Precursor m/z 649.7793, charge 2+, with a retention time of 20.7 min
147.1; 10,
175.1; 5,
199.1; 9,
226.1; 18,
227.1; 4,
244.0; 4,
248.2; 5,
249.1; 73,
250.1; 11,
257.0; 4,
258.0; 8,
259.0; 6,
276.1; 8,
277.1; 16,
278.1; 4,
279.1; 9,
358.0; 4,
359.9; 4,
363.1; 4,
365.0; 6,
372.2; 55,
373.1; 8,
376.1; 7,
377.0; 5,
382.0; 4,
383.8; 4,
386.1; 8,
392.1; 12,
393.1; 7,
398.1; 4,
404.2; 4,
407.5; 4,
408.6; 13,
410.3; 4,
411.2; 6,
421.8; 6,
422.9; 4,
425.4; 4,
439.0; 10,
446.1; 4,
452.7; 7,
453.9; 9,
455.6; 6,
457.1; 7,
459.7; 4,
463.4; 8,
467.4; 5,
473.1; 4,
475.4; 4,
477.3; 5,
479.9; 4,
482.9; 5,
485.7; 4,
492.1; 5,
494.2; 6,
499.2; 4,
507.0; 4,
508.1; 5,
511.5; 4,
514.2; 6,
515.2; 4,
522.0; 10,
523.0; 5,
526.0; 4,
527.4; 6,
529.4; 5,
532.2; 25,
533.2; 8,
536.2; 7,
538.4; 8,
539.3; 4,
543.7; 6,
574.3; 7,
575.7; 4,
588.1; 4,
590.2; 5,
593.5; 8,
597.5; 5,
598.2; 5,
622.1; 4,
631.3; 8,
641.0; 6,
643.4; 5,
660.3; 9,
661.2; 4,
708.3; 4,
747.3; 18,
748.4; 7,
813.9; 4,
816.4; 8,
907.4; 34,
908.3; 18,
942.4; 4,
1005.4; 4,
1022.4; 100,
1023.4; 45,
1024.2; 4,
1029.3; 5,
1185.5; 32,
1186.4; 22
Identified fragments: 147.1 [y1], 249.1 [a2], 277.1 [b2], 372.2 [y3], 373.1 [y3 iso1], 392.1 [b3], 532.2 [y4], 533.2 [y4 iso1], 660.3 [y5], 661.2 [y5 iso1], 747.3 [y6], 748.4 [y6 iso1], 907.4 [y7], 908.3 [y7 iso1], 1005.4 [y8-NH3], 1022.4 [y8], 1023.4 [y8 iso1], 1185.5 [y9], 1186.4 [y9 iso1]
ID: IYDC[Carbamidomethyl]SQC[Carbamidomethyl]PQK
Match confidence: very strong
Modified residues: carbamidomethylation on C4 and carbamidomethylation on C7 | Monoisotopic mass: 1297.5431 Da | Mass error: +0.7 ppm | Bond coverage: 8 of 9 | Source protein: Zinc finger protein 423 (ZNF423, Q2M1K9) | Protein's organism: Homo sapiens

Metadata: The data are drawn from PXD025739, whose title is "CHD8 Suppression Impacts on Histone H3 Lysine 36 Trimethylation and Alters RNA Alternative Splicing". This one is from Homo sapiens. The digesting enzyme was trypsin. Mass spectrometer Orbitrap Fusion, fragmentation HCD. Fragment tolerance: 0.5 m/z.